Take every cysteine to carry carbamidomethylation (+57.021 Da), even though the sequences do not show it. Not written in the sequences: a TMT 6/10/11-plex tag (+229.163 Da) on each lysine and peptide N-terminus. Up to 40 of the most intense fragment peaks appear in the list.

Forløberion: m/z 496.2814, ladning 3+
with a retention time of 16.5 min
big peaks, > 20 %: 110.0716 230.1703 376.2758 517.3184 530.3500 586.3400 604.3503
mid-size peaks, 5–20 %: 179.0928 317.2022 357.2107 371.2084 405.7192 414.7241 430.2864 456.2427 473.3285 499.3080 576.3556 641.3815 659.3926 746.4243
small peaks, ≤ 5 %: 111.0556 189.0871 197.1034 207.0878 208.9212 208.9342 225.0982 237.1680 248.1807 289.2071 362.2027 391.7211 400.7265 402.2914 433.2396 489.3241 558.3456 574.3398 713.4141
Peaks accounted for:
| m/z | ion |
|---|---|
| 376.2758 | y1 +K |
| 473.3285 | y2 +P |
| 237.1680 | y2²⁺ |
| 530.3500 | y3 +G |
| 659.3926 | y4 +E |
| 746.4243 | y5 +S |
| 317.2022 | b1 +S |
| 430.2864 | b2 +L |
| 517.3184 | b3 +S |
| 604.3503 | b4 +S |
| 371.2084 | b5²⁺ +H |
| 414.7241 | b6²⁺ +S |
| 641.3815 | y4-H2O |
| 433.2396 | y6-H2O²⁺ |
| 499.3080 | b3-H2O |
| 586.3400 | b4-H2O |
| 362.2027 | b5-H2O²⁺ |
| 405.7192 | b6-H2O²⁺ |
| 289.2071 | a1 |
| 402.2914 | a2 |
| 489.3241 | a3 |
| 576.3556 | a4 |
| 197.1034 | int SH-CO |
| 207.0878 | int SH-H2O |
| 225.0982 | int SH |
| 110.0716 | immonium H |
| 230.1703 | tag ion |
Candidate sequences:
* SLSSHSEGPK: 99%
Modified residues: only the fixed ones | Formula: C58[13C]8H109N15[15N]2O21 | Calculated mass: 1485.8193 Da | Matched intensity: 89% | Cleavages seen: 9 of 9 | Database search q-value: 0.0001

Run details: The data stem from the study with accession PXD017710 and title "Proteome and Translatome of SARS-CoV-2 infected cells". The origin of the sample is Homo sapiens. Experimental condition: run type: fraction series; material: cells; fraction: 8. Peptides were generated by digestion with trypsin. Spectra were recorded on Q Exactive HF using HCD fragmentation.